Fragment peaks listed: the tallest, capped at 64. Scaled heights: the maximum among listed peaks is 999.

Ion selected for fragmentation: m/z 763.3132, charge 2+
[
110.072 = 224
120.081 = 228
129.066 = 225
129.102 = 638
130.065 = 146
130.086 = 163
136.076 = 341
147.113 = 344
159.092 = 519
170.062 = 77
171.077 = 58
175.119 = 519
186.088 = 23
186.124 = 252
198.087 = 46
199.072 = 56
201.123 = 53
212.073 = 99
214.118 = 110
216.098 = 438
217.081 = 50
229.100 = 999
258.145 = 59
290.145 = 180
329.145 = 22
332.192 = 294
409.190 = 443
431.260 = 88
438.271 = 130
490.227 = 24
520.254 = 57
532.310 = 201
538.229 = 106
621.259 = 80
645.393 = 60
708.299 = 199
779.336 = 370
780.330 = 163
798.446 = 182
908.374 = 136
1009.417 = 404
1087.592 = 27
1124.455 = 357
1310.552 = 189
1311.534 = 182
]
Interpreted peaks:
175.119 → y1+
290.145 → y2+
490.227 → y4+
621.259 → y5+
708.299 → y6+
779.336 → y7+
908.374 → y8+
1009.417 → y9+
1124.455 → y10+
216.098 → b2+
198.087 → b2-H2O+
199.072 → b2-NH3+
159.092 → immonium W
ID: TNWDTEASMAEDR, confident
Modified residues: none
Precursor error: -2.1 ppm
Intensity explained: 35%
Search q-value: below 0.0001
Neutral mass: 1524.612 Da

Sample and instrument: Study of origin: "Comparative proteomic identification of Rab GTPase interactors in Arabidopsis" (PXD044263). The sample material stems from Arabidopsis thaliana. Experimental condition: strain: Col-0; material: roots; treatment: naphthyl acetic acid; dose: 5 µM; time: 3 days after treatment (17 days growth); medium: 0.3x Murashige and Skoog, 1% sucrose, liquid; extract: anti-GFP co-immunoprecipitation of crosslinked microsomes. Digestion protease: trypsin. Mass spectrometer: Q Exactive.